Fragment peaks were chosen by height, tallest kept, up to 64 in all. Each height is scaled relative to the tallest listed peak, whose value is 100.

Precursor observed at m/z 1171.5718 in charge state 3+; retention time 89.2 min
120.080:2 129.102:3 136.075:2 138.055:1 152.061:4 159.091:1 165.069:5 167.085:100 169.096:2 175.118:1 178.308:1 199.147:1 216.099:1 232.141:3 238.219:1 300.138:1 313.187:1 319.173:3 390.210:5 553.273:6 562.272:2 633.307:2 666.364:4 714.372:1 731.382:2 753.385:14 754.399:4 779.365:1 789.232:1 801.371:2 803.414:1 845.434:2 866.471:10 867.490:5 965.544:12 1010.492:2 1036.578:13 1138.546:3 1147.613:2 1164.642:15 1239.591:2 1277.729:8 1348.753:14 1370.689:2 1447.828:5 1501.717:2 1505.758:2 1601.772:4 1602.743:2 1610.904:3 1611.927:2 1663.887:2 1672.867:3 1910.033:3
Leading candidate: EKMTQIM(ox)FEAFNTPAM(ox)YVAIQAVLSLYASGR
Match probability: 0.50
Other contenders: EKM(ox)TQIM(ox)FEAFNTPAMYVAIQAVLSLYASGR (0.45)
These differ only in where the modification sits.
Taxon: Homo sapiens
Measured neutral mass: 3511.694 Da
Ion assignments (best match): F immonium 120.080 | Y immonium 136.075 | int(PA) 169.096 | y1 175.118 | int(NT) 216.099 | y2 232.141 | int(AIQ) 313.187 | y3 319.173 | y4 390.210 | y5 553.273 | y6 666.364 | b6 731.382 | y7 753.385 | y8 866.471 | y9 965.544 | y10 1036.578 | y11-NH3 1147.613 | y11 1164.642 | y12 1277.729 | y13 1348.753 | y14 1447.828 | y15 1610.904

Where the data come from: The sample comes from Homo sapiens. The protease here was trypsin. The fragmentation method was HCD, and the measurements were made on Orbitrap Fusion Lumos.